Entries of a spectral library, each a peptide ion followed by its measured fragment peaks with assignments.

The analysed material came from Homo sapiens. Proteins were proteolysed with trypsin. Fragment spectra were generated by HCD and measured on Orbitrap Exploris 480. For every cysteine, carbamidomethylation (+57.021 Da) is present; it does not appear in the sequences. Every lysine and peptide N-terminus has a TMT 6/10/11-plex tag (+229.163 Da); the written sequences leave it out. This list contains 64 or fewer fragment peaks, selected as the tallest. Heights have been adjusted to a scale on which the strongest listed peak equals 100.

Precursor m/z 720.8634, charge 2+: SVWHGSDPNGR
110.071 11 imm. H
112.087 3 imm. R-NH3
115.086 2
133.043 4
136.076 3
138.055 3
147.113 2
158.092 3 y1-NH3
175.119 10 y1
199.181 4
212.104 3 int. PN
230.170 22 intact tag
232.141 3 y2
248.180 7
269.126 2 int. PNG
289.209 4 a1
317.202 16 b1
329.158 3 y3-NH3
376.275 5
388.276 7 a2
397.148 5 int. HGSD
409.180 2
416.271 21 b2
425.225 4 y4-H2O
426.209 10 y4-NH3
443.236 100 y4
499.749 6 b7^2+
574.354 6 a3
582.309 2
583.223 2
602.348 15 b3
603.359 2
617.777 11
618.277 11
659.846 3
660.336 3
673.408 2
674.319 2
679.856 2
688.850 6
696.384 3
702.318 7 y7
711.418 7 a4
711.872 2
712.363 3
739.420 7 b4
839.371 7 y8
883.461 3 b6
926.497 2
969.468 2
980.470 2 b7-H2O
998.493 24 b7
999.483 10
1025.458 6 y9
1211.558 3
1212.524 2
1213.538 4
1265.567 3
1266.602 2 b10
1268.600 3
1282.599 5
1283.589 8
1286.596 8
1287.620 2
Chance of being right: 99%

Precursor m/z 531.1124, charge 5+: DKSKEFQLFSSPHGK
110.071 34 imm. H
120.081 77 imm. F
136.076 6
207.125 5 int. PH-CO
230.170 49 intact tag
235.120 7 int. PH
248.181 44
257.170 16
285.681 30 y3^2+
290.674 12
292.690 11
334.207 15 y4^2+
369.211 17 y5-NH3^2+
376.275 98 y1
397.732 9
425.934 13 b5^3+
433.297 100 y2
440.264 5
474.956 13 b6^3+
475.283 6
480.633 7
505.317 5
508.312 14
513.335 6
517.310 10
517.643 78 b7^3+
523.346 19
523.909 5
546.005 14
555.003 11
555.337 65 b8^3+
567.671 6
570.356 38 y3
584.359 6
586.340 24
595.027 12
604.025 6
604.360 28 b9^3+
620.359 29
624.106 6
624.360 19
624.607 13
627.027 5
627.366 35
629.690 21
633.033 6
633.370 34 b10^3+
637.388 6
650.375 10 y4-NH3
653.051 7
656.377 30
662.381 16 b11^3+
663.373 8
667.407 17 y4
672.704 13
683.393 7
699.418 14
710.721 10
737.418 7 y5-NH3
753.943 5
754.443 6 y5
775.959 17 b7^2+
832.501 13 b8^2+
929.484 5
Chance of being right: 99%

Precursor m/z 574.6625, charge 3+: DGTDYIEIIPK
110.071 11
120.081 30
136.076 31 imm. Y
142.096 5
175.119 7
197.128 6
199.367 5
230.169 34 intact tag
237.168 8 y2^2+
376.275 46 y1
462.263 6
463.314 8
473.329 100 y2
473.750 6
519.816 12
533.696 6
536.307 6
546.344 6
586.413 6 y3
618.293 49 b4
753.583 6
781.358 52 b5
866.455 5
894.444 18 b6
1023.488 47 b7
1024.478 16
Chance of being right: 99%

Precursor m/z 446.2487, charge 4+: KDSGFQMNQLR
110.071 16
120.081 100 imm. F
132.075 6
136.076 28
146.646 5
175.119 31 y1
176.160 7
186.862 5
196.634 5
203.090 6
208.791 5
230.170 78 intact tag
243.108 7
247.197 8
248.181 53
288.202 10 y2
344.210 8
351.730 28 b2^2+
359.240 14
376.274 44
388.277 15
395.249 10 b3^2+
395.749 16
409.761 25
416.262 16 y3
423.758 41 b4^2+
424.259 59
428.512 6
448.248 11
458.284 13
483.294 23
483.799 43
484.296 44
488.284 16 b5-H2O^2+
497.294 8 b5^2+
497.794 17
498.297 26
505.801 9
506.309 33
530.305 25 y4
530.391 6
547.317 7
547.819 18
548.323 20
556.289 12
561.318 9 b6^2+
561.821 14
562.324 19
574.835 8
579.333 18
651.348 18
662.346 14
692.418 9
809.454 6
854.479 6
1832.987 6
Chance of being right: 99%

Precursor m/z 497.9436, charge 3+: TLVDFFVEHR
110.071 8 imm. H
120.081 100 imm. F
122.071 2
136.075 2
143.118 1
155.093 1
156.593 1 y2^2+
158.092 2 y1-NH3
166.086 2
175.119 15 y1
185.165 2 int. LV-CO
201.124 2
212.108 1 y3-H2O^2+
213.160 1 int. LV
215.102 1 int. VD
219.149 3
227.851 1
230.170 11 intact tag
235.108 2
244.093 2
248.181 2
249.097 1 int. EH-H2O
252.145 3
267.109 2 int. EH
267.146 2
270.648 2 y4^2+
272.172 2
295.149 5 y2-NH3
312.178 19 y2
327.201 2
331.217 10 b1
358.229 3
376.276 17
387.870 2 y9^3+
400.276 2
406.184 2
416.307 3 a2
423.212 2 y3-H2O
424.195 2 y3-NH3
426.200 1
426.289 2 b2-H2O
441.220 14 y3
444.302 25 b2
447.313 9
456.245 3
463.308 2
477.321 4
515.376 2 a3
523.260 3 y4-NH3
540.288 21 y4
543.368 10 b3
586.404 2
594.378 5
647.430 1
657.393 2
658.397 57 b4
687.356 12 y5
731.410 2
777.480 4
805.466 9 b5
834.424 3 y6
924.544 1 a6
949.462 2
952.531 2 b6
Chance of being right: 99%

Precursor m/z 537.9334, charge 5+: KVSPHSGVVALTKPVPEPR
110.071 50 imm. H
114.055 8
120.081 11
136.076 7
156.076 20
157.134 8
169.134 8
175.118 22 y1
177.103 8
230.170 59 intact tag
248.180 19
255.145 18 y2-NH3
272.171 100 y2
327.220 33
336.551 28 b5^3+
343.754 8 b2^2+
356.229 11
359.558 20
365.562 24 b6^3+
369.236 11
376.275 18
378.264 13 b3-H2O^2+
378.565 57
384.569 51 b7^3+
387.267 83 b3^2+
402.258 19
404.795 16
408.260 52
417.592 32 b8^3+
420.792 8
435.799 7 b4^2+
441.299 13 int. TK-H2O
450.948 11
459.313 11 int. TK
474.298 8 b10^3+
488.284 7
490.327 26
498.270 24 y4
499.284 7
504.324 37 b5^2+
526.330 8 y7^2+
547.841 13 b6^2+
567.344 12 b7-H2O^2+
572.402 8
576.350 44 b7^2+
576.850 54 y8^2+
611.886 18
625.885 31 b8^2+
633.391 33 y9^2+
643.433 13 int. ALTK
651.342 13
668.910 56 y10^2+
675.419 12 b9^2+
694.386 57 y6
710.946 8
718.444 42 y11^2+
748.402 7
768.496 7
777.398 18
796.487 13 y13^2+
797.000 9
840.018 7
918.510 8
1065.645 11
Chance of being right: 99%